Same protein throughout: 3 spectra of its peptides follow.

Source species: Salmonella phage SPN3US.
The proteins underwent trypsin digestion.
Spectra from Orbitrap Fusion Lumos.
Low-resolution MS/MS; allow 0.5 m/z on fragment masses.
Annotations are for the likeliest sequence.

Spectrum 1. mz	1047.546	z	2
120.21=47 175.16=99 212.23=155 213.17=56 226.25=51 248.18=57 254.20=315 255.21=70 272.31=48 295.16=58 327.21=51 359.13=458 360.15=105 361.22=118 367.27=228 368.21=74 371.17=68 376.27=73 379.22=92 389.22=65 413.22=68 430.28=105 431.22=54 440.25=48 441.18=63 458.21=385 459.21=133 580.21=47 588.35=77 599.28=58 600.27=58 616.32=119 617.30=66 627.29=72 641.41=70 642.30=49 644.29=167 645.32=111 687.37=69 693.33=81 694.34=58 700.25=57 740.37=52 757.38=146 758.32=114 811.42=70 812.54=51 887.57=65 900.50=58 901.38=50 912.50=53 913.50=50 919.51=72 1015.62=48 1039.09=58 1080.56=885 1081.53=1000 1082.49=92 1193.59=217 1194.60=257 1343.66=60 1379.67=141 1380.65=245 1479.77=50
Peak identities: y1 +R (175.16), y3 +GF (379.22), y5 +YV (641.41), y7 +GI (811.42), y8 +T (912.50), y10 +PA (1080.56), y11 +L (1193.59), y12 +W (1379.67), b6 (616.32), b8 +VW (901.38), y3-H2O (361.22), b6-NH3 (599.28), a4 (327.21), a5 (441.18), a7 (687.37), immonium F (120.21)
First choice: SGIPNM(ox)VWLPATGIYVGFR [99%]

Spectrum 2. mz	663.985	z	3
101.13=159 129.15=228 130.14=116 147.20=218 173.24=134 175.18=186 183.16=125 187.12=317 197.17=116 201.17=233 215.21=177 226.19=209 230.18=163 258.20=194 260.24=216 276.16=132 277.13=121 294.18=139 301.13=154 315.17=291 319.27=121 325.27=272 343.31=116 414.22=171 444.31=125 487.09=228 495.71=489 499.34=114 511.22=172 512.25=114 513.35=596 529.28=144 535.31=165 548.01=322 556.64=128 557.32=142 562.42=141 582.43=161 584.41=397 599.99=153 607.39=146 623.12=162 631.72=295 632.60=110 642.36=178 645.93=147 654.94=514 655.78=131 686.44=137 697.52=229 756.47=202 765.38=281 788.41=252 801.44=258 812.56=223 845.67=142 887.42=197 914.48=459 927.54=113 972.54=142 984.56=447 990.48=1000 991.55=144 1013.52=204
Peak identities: y1 +K (147.20), y3 +TA (319.27), y5 +TD (535.31), y7 +TE (765.38), y9 +PQ (990.48), y9²⁺ (495.71), b3 +EVN (343.31), b5 +GE (529.28), b7 +MQ (788.41), b8 +V (887.42), y1-H2O (129.15), b3-H2O (325.27), b5-H2O (511.22), b6-H2O (642.36), b12-H2O²⁺ (654.94), a3 (315.17), a2 or y2-NH3 (201.17), y9+i (991.55)
First choice: EVNGEMQVIPQTETDTAK [99%]

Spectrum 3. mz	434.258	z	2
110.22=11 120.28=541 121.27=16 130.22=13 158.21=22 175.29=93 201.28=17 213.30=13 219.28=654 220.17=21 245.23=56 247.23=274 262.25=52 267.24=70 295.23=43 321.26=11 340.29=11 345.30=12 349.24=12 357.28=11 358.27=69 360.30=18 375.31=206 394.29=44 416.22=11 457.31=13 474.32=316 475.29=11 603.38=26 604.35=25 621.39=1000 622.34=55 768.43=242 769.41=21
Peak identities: y1 +R (175.29), y2 +S (262.25), y3 +L (375.31), y4 +V (474.32), y5 +F (621.39), y6 +F (768.43), b2 +VF (247.23), b3 +F (394.29), y1-NH3 (158.21), y2-NH3 (245.23), y3-NH3 (358.27), y5-H2O (603.38), a2 (219.28), immonium F (120.28), y5+i (622.34), y6+i (769.41)
First choice: VFFVLSR [99%]

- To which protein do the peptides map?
  Uncharacterized protein (SPN3US_0039, G5DED2).

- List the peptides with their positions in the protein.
  SGIPNMVWLPATGIYVGFR (296-314), EVNGEMQVIPQTETDTAK (550-567), VFFVLSR (633-639).

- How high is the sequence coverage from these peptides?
  44 of the 656 residues, or 7%.